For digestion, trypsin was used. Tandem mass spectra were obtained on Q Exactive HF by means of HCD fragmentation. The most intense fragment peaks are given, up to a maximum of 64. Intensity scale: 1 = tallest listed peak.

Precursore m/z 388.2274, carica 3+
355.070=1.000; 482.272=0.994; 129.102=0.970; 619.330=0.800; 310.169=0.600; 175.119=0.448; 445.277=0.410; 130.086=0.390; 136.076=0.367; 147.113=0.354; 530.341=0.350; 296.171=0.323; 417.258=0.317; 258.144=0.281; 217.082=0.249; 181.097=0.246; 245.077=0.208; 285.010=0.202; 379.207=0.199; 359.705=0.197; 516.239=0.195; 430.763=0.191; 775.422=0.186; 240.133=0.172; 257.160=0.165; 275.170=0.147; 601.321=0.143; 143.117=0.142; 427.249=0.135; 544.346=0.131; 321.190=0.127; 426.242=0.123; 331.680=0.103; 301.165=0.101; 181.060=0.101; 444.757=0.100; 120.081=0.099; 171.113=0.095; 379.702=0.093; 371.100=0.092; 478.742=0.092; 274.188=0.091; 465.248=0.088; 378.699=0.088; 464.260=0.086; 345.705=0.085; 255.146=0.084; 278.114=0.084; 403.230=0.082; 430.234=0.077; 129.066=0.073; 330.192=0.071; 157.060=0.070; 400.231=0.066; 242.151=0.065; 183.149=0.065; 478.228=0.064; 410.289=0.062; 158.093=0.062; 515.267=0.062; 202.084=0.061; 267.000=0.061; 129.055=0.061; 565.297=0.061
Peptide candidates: {"RPIDHVGIQK": "99%"}
PTMs: none
Formula: C51H87N17O14
Monoisotopic mass: 1161.6618 Da
Precursor error: -1.3 ppm
Bond coverage: 6 of 9
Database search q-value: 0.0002
Residues the ladder does not order: R1-D4
Marked peaks:
147.11	y(1) +K
275.17	y(2) +Q
445.28	y(4) +GI
544.35	y(5) +V
482.27	b(4)
619.33	b(5) +H
310.17	b(5) 2+
359.71	b(6) 2+ +V
775.42	b(7) +G
444.76	b(8) 2+ +I
129.10	y(1)-H2O
130.09	y(1)-NH3
257.16	y(2)-H2O
258.14	y(2)-NH3
175.12	b(3)-H2O 2+
464.26	b(4)-H2O
465.25	b(4)-NH3
601.32	b(5)-H2O
301.17	b(5)-H2O 2+
379.21	b(7)-H2O 2+
379.70	b(7)-NH3 2+
143.12	internal-GI-CO
171.11	internal-GI
242.15	internal-IQ